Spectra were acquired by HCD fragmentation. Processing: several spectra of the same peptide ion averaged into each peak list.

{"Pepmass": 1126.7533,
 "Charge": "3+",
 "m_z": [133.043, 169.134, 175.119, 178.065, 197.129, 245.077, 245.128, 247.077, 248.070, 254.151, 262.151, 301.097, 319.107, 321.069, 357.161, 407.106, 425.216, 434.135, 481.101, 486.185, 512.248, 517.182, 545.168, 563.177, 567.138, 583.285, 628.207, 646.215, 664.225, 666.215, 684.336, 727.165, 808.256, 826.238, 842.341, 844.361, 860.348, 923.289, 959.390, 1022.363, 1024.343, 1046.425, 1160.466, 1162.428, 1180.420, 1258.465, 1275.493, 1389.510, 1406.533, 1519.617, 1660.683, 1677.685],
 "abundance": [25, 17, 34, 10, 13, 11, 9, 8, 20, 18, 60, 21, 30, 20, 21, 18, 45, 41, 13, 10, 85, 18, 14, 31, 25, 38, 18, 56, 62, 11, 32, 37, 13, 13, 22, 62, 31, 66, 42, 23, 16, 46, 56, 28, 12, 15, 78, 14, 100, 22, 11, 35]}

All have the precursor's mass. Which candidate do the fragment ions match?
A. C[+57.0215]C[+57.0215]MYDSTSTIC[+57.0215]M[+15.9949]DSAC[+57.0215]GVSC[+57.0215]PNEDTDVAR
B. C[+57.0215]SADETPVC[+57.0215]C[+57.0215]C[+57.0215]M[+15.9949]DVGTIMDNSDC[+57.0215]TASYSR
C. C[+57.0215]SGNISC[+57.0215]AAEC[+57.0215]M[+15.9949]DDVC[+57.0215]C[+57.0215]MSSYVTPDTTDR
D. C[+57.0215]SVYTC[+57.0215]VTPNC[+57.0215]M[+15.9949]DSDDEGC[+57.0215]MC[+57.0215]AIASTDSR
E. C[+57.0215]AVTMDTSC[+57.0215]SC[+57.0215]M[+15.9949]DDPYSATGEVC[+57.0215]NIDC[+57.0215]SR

(B)
The b and y ions that match come to 2 for A, 21 for B, 2 for C, 3 for D and 2 for E.

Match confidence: 99%
Ions assigned:
y1	175.119
y2	262.151
y3	425.216
y4	512.248
y5	583.285
y6	684.336
y7	844.361
y8	959.390
y9	1046.425
y10	1160.466
y11	1275.493
y12	1406.533
y13	1519.617
y15	1677.685
b2	248.070
b3	319.107
b4	434.135
b5	563.177
b6	664.225
b8	860.348
b10	1180.420
y2-NH3	245.128
y11-NH3	1258.465
y12-NH3	1389.510
b3-H2O	301.097
b5-H2O	545.168
b6-H2O	646.215
b8-H2O	842.341
a1	133.043
int. PV-CO	169.134
int. PV	197.129
int. DE	245.077
int. MD	247.077
int. C[+57.0215]C[+57.0215]	321.069
int. PVC[+57.0215]	357.161
int. C[+57.0215]C[+57.0215]C[+57.0215]	481.101